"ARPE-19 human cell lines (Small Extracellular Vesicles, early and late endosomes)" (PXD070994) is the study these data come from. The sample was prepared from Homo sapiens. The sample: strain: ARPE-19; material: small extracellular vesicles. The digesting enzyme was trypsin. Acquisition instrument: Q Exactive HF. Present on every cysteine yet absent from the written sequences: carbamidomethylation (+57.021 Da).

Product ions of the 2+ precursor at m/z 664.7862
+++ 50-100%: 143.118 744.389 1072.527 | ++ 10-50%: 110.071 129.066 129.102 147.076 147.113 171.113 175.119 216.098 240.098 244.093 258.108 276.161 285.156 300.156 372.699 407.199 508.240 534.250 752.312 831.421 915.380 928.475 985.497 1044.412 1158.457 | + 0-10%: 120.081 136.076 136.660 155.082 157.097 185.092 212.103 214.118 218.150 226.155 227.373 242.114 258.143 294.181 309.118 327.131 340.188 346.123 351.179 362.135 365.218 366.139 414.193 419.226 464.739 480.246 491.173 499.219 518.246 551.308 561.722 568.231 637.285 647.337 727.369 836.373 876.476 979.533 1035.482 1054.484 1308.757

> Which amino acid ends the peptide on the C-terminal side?
K (lysine).

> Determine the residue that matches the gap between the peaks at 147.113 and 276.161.
The gap comes to 129.048. The residue that fits is glutamate (E), residue mass 129.043.

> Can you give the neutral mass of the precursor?
1327.558 Da, i.e. (m/z − 1.00728) × 2.

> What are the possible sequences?
AVNEYDETMEK (almost certain)

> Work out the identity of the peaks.
y1-H2O 129.102 | imm(Y) 136.076 | a2 143.118 | y1 147.113 | b2 171.113 | y2-H2O 258.143 | y2 276.161 | b3 285.156 | int. DET 346.123 | int. ETM 362.135 | y3 407.199 | b4 414.193 | y4 508.240 | y5 637.285 | y6 752.312 | y7 915.380 | y8 1044.412 | y9 1158.457